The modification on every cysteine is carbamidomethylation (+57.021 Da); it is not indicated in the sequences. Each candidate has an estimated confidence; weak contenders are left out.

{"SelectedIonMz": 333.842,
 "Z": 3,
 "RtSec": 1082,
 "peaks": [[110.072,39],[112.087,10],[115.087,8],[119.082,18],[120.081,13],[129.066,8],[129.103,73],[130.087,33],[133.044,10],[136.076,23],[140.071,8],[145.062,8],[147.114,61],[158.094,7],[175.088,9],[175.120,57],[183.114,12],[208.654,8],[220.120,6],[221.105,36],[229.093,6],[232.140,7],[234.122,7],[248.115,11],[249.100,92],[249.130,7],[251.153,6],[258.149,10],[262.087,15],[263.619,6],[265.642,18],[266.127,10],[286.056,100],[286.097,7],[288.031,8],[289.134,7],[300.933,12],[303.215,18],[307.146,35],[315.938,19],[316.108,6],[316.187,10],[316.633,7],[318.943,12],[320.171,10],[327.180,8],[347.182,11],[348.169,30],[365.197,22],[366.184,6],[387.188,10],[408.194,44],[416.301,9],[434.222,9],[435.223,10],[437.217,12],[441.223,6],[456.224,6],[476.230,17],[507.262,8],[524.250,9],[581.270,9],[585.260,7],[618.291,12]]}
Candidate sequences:
* QHVQVTCK - almost certain, 99%
Modifications: only the fixed ones | Explained intensity: 45% | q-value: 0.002
Annotation: [(110.072, "Imm-H"), (129.103, "y1-H2O"), (130.087, "y1-NH3"), (133.044, "Imm-C(cam)"), (147.114, "y1"), (248.115, "b2-H2O"), (249.100, "b2-NH3"), (266.127, "b2"), (289.134, "y2-H2O"), (307.146, "y2"), (347.182, "b3-H2O"), (348.169, "b3-NH3"), (365.197, "b3"), (408.194, "y3"), (476.230, "b4-NH3"), (507.262, "y4"), (618.291, "y5-NH3")]

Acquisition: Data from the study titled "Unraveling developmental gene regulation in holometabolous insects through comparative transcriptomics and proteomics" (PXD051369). The sample derives from Bombyx mori. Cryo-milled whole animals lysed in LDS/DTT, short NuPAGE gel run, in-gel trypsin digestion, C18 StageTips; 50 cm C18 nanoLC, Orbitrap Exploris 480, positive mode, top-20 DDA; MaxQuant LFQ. The proteins were cleaved with trypsin. Run on Orbitrap Exploris 480, fragmented with HCD.